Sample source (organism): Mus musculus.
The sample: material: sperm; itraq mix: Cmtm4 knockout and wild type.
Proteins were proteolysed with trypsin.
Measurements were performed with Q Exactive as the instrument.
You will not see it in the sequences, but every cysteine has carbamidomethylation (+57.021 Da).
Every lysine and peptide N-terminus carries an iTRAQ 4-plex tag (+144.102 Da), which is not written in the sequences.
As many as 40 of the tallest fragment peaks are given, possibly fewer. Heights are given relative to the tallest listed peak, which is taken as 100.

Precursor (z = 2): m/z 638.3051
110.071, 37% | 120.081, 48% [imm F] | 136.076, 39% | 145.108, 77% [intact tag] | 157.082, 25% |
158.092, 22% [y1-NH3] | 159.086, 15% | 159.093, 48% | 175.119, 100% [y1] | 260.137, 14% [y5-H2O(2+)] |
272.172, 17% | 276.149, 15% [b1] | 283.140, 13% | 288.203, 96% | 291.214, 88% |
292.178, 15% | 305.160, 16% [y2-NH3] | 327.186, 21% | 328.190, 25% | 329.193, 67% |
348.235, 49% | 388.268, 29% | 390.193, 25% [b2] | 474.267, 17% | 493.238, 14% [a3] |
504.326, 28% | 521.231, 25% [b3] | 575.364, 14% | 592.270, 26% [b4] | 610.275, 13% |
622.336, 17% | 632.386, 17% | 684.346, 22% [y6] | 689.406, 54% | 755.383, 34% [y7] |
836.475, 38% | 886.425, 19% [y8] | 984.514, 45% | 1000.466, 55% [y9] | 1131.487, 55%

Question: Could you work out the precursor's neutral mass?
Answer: Taking the proton mass 1.00728 off the m/z and then multiplying by 2 gives 1274.596 Da.

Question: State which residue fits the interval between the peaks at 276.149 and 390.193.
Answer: They sit 114.044 apart, and that matches asparagine (N) (residue mass 114.043).

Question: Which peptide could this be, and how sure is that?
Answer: MNMAFGGTFR (99%)

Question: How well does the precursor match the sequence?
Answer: Error in ppm: -5.1 (calculated m/z 638.3084).

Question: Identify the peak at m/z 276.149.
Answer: Peak m/z 276.149 -> b1: the first residue (M), charge 1+.